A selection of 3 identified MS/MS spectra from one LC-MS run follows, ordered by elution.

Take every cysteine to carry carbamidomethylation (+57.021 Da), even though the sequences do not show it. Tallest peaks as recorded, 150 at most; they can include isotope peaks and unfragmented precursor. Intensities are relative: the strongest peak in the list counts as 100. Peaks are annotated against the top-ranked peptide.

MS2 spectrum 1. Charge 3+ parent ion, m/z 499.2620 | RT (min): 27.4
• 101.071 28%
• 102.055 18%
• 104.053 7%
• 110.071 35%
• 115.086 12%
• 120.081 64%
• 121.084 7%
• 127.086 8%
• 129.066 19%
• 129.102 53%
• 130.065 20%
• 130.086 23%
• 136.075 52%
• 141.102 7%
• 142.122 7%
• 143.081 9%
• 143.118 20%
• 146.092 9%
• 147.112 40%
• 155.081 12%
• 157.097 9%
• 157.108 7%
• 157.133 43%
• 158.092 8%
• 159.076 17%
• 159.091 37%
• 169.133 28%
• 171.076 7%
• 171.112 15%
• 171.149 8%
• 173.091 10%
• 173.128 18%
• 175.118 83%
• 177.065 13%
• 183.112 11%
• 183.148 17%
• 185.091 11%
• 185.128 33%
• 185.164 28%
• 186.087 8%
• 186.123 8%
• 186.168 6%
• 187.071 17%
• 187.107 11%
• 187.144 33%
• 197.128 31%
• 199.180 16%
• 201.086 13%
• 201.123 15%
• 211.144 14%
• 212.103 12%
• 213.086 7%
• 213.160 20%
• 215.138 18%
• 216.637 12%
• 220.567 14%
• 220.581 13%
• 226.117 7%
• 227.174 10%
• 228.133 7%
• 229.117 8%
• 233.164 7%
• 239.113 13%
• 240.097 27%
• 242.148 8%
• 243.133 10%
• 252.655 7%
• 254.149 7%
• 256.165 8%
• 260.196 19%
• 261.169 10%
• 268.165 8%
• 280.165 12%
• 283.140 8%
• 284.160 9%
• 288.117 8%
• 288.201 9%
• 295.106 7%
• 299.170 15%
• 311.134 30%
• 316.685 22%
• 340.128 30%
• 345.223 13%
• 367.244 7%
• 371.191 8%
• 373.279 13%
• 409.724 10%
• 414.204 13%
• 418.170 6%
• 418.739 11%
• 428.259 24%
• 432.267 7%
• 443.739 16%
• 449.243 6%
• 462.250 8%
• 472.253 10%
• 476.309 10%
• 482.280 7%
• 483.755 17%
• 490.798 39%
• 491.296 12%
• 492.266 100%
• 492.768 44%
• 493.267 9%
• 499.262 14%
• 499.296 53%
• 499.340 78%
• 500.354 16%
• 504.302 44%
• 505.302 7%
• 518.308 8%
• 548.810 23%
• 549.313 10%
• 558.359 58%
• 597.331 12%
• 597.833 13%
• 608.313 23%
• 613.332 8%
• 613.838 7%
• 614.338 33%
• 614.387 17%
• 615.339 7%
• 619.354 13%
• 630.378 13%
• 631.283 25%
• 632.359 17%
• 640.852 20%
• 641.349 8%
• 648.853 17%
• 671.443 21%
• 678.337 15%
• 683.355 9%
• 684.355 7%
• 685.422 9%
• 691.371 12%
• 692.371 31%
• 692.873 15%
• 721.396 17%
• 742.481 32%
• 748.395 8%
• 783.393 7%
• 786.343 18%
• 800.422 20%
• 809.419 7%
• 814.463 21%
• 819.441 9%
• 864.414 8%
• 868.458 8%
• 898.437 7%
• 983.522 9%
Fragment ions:
ion	m/z
imm Q	101.071
imm M	104.053
imm H	110.071
y1-H2O	157.108
y1-NH3	158.092
imm W	159.091
y1	175.118
b4++	252.655
y2	288.201
b5++	316.685
y3	345.223
b3	367.244
b6++	409.724
y4-CH4SO	428.259
a4	476.309
precursor+++	499.262
b4	504.302
b4 isotope	505.302
y5-CH4SO	614.338
y5-CH4SO isotope	615.339
b5	632.359
y5	678.337
b6-H2O	800.422
y6	864.414
Peptide call: RPLHQWWM[Oxidation]GLR [almost certain, 99%]
Chemical formula: C69H102N22O14S | Monoisotopic mass: 1494.7667 Da | Error: -1.7 ppm | Neutral mass: 1494.764 Da

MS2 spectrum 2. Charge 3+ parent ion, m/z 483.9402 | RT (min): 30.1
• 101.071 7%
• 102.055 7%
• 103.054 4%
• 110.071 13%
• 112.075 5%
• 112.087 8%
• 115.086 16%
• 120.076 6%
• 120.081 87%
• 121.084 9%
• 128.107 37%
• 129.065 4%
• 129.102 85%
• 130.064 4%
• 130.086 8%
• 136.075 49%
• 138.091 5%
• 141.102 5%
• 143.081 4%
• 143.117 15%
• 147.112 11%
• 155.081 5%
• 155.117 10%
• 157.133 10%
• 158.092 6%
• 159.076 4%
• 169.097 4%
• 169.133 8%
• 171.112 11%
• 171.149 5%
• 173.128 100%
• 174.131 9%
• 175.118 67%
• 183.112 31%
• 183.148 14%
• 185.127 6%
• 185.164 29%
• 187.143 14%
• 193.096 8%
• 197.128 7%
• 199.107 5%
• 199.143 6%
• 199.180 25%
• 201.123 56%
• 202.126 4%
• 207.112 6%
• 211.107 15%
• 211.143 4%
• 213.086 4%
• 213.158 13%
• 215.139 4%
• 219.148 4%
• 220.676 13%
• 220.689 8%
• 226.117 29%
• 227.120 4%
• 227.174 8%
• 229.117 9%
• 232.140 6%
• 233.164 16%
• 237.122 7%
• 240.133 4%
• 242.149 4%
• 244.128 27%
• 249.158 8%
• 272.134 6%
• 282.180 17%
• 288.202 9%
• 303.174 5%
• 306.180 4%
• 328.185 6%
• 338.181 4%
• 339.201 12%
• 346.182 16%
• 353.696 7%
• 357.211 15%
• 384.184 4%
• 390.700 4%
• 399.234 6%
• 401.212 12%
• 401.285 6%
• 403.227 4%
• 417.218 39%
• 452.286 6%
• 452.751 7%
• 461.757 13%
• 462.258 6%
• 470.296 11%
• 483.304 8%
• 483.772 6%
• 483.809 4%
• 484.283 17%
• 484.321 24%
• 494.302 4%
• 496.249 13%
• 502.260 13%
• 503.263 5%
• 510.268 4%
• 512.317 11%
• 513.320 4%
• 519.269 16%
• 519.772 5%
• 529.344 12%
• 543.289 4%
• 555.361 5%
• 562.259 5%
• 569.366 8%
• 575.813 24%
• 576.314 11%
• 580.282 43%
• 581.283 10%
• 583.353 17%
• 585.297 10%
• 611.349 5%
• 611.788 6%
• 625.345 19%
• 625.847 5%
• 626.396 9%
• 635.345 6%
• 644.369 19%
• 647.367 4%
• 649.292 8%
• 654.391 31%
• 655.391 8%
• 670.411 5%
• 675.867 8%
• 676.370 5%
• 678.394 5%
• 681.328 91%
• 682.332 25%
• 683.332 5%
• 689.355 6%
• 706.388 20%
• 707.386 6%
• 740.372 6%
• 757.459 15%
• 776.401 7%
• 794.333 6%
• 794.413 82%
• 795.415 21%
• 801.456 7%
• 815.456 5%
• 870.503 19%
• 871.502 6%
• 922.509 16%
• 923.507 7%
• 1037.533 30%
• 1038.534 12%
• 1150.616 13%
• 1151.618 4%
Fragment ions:
ion	m/z
internal AG-CO	101.071
imm R-NH3	112.087
internal AG	129.065
imm Y	136.075
y1-NH3	158.092
a2	173.128
a2 isotope	174.131
y1	175.118
b2-H2O	183.112
internal VL-CO	185.164
internal LT-CO	187.143
internal LT-H2O	197.128
b2	201.123
b2 isotope	202.126
internal VL	213.158
internal LT	215.139
internal LD	229.117
internal DK	244.128
y2-NH3	272.134
b3-H2O	282.180
internal VLD	328.185
y3	346.182
internal LDK	357.211
y4	417.218
y8-H2O++	452.751
y8++	461.757
y8++ isotope	462.258
internal LDKL	470.296
y9-H2O++	510.268
y9++	519.269
y9++ isotope	519.772
y10++	575.813
y10++ isotope	576.314
y5	580.282
y5 isotope	581.283
y11++	625.345
y11++ isotope	625.847
y12++	675.867
y12++ isotope	676.370
y6	681.328
y6 isotope	682.332
y6 2nd isotope	683.332
y7-H2O	776.401
y7	794.413
y7 isotope	795.415
y8	922.509
y8 isotope	923.507
y9	1037.533
y9 isotope	1038.534
y10	1150.616
y10 isotope	1151.618
Peptide call: VTVLDKLTYAGNR [almost certain, 99%]
Chemical formula: C64H108N18O20 | Monoisotopic mass: 1448.7987 Da | Error: +0.0 ppm | Neutral mass: 1448.799 Da

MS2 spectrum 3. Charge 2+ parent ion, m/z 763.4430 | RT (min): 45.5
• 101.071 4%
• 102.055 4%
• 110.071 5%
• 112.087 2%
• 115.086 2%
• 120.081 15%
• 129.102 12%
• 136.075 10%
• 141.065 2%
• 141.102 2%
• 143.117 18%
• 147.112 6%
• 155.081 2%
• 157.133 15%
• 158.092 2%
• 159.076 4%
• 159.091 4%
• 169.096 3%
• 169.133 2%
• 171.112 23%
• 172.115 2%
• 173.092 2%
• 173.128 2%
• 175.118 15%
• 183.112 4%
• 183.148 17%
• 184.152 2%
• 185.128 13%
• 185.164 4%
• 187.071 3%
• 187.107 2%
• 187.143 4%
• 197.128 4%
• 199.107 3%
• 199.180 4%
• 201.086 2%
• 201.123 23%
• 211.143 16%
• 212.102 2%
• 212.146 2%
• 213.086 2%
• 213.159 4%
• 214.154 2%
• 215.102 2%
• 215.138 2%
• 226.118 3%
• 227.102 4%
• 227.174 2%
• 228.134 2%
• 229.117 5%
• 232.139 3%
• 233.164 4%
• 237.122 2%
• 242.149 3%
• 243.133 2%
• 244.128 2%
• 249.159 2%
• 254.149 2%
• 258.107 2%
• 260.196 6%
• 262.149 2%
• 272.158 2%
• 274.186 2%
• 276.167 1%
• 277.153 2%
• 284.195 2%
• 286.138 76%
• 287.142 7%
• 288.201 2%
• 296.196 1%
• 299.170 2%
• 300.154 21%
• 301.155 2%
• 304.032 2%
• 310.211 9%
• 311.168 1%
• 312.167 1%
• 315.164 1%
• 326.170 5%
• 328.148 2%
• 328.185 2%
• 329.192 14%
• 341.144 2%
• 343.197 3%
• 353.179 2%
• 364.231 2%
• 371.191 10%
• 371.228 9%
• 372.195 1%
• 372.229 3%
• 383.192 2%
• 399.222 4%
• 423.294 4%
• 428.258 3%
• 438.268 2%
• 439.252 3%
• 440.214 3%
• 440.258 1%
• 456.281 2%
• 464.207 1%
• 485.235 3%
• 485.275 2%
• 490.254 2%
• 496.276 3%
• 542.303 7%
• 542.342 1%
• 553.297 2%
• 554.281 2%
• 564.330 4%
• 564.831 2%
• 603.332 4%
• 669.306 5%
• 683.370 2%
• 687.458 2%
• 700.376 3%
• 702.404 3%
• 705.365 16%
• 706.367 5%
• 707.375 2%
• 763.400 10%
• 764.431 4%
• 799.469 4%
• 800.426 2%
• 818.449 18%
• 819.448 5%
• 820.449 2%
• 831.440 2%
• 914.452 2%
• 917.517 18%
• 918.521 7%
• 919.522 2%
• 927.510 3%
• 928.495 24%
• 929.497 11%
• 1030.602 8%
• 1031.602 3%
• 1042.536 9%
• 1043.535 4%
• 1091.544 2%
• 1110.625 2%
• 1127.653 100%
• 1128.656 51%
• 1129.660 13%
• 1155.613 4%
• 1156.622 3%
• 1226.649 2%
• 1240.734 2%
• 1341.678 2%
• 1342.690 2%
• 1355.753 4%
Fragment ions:
ion	m/z
imm R-NH3	112.087
imm Y	136.075
a2	143.117
internal PG	155.081
y1-NH3	158.092
internal VP-CO	169.133
b2	171.112
b2 isotope	172.115
y1	175.118
internal IP-CO	183.148
internal IP-CO isotope	184.152
internal IV-CO	185.164
internal VD-CO	187.107
internal VP	197.128
internal DI-CO	201.123
internal IP	211.143
internal IP isotope	212.146
internal IV	213.159
internal VD	215.102
internal DI	229.117
y2	232.139
internal LY-CO	249.159
internal VPG	254.149
internal LY	277.153
b3	286.138
b3 isotope	287.142
internal PIV	310.211
internal NVP	311.168
y3-NH3	312.167
internal DIP	326.170
internal VDI	328.185
y3	329.192
a4	371.228
a4 isotope	372.229
b4	399.222
internal IPIV	423.294
y4	428.258
internal DIPI	439.252
internal DIPI isotope	440.258
b5	496.276
y5	542.303
y10++	564.330
y10++ isotope	564.831
y6	705.365
y6 isotope	706.367
y6 2nd isotope	707.375
y7	818.449
y7 isotope	819.448
y7 2nd isotope	820.449
y8	917.517
y8 isotope	918.521
y8 2nd isotope	919.522
y9	1030.602
y9 isotope	1031.602
y10-NH3	1110.625
y10	1127.653
y10 isotope	1128.656
y10 2nd isotope	1129.660
y11	1240.734
y12	1355.753
Peptide call: AVDIPIVLYNVPGR [almost certain, 99%]
Chemical formula: C71H116N18O19 | Monoisotopic mass: 1524.8664 Da | Error: +3.3 ppm | Neutral mass: 1524.871 Da

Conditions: The sample: organism: Homo sapiens; material: ancient dental calculus; protein fraction: insoluble (GuHCl). Digestion protease: trypsin.